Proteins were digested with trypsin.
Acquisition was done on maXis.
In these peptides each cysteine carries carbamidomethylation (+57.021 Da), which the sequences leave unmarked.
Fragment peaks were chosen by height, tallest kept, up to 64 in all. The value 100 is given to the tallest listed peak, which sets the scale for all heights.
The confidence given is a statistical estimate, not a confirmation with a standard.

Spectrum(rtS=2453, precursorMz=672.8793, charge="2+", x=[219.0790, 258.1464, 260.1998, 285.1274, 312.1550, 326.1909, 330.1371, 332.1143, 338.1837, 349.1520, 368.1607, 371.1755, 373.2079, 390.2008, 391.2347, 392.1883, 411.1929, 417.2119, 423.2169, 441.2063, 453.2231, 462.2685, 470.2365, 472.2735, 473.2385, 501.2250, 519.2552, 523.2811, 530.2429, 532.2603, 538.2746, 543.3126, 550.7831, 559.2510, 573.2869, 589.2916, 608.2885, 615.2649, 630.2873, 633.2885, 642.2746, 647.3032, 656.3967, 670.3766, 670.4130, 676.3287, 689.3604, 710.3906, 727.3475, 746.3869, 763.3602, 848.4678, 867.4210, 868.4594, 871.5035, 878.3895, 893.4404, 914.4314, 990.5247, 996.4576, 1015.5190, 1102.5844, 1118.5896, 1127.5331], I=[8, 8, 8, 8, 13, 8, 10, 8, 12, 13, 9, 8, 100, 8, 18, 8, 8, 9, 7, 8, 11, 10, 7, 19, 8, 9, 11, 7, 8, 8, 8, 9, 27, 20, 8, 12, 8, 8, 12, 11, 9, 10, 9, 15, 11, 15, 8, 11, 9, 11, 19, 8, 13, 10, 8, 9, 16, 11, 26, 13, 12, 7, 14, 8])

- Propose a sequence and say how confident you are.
    ILQGYNIAVPEK, probability 99%

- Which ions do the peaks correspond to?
  y2-H2O 258.1464
int. QGY 349.1520
y3 373.2079
y4 472.2735
y5 543.3126
y6 656.3967
b6 689.3604
y9 990.5247
y10 1118.5896